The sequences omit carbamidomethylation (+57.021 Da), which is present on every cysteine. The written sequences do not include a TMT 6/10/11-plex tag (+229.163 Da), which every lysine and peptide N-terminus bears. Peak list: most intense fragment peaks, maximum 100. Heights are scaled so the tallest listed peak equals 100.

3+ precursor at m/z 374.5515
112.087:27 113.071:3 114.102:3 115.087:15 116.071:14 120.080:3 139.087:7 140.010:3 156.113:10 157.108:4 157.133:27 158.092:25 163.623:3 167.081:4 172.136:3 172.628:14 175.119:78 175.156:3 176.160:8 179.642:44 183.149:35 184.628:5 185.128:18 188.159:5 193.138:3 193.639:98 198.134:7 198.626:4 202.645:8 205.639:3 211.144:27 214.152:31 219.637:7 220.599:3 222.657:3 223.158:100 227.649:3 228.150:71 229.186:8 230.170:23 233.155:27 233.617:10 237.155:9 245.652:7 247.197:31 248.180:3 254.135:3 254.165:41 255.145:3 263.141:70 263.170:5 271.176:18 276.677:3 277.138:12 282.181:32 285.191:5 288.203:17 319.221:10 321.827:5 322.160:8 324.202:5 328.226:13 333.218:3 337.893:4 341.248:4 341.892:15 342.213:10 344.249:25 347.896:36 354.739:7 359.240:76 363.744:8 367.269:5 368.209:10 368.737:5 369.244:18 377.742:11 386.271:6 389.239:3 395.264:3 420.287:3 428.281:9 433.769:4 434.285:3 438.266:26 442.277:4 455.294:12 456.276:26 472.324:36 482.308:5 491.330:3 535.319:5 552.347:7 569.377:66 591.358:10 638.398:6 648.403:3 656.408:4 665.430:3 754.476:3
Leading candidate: RS[Phospho]PLALR
Match confidence: 70%
Could also be: RS[Phospho]PALLR 5%
Observed mass: 1120.633 Da
Identified fragments for the first candidate:
175.119: y1
288.203: y2
359.240: y3
472.324: y4
569.377: y5
285.191: y5²⁺
386.271: b1
193.639: b1²⁺
277.138: b2²⁺
157.108: y1-H2O
158.092: y1-NH3
271.176: y2-NH3
342.213: y3-NH3
638.398: y6-H3PO4
455.294: b2-H3PO4
228.150: b2-H3PO4²⁺
552.347: b3-H3PO4
276.677: b3-H3PO4²⁺
665.430: b4-H3PO4
333.218: b4-H3PO4²⁺
368.737: b5-H3PO4²⁺
341.892: precursor-H3PO4³⁺
282.181: int. PLA
395.264: int. PLAL
112.087: R-NH3 immonium
230.170: intact tag

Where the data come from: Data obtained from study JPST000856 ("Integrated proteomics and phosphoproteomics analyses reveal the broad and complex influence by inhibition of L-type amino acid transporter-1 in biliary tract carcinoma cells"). Organism of origin: Homo sapiens. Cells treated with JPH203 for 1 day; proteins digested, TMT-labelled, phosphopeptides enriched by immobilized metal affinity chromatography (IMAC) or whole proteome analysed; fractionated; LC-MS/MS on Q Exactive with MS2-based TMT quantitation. Experimental condition: strain: KKU-213; material: biliary tract cancer cells; extract: IMAC phosphopeptide enrichment. Enzymatic digestion was performed using trypsin. MS used: Q Exactive.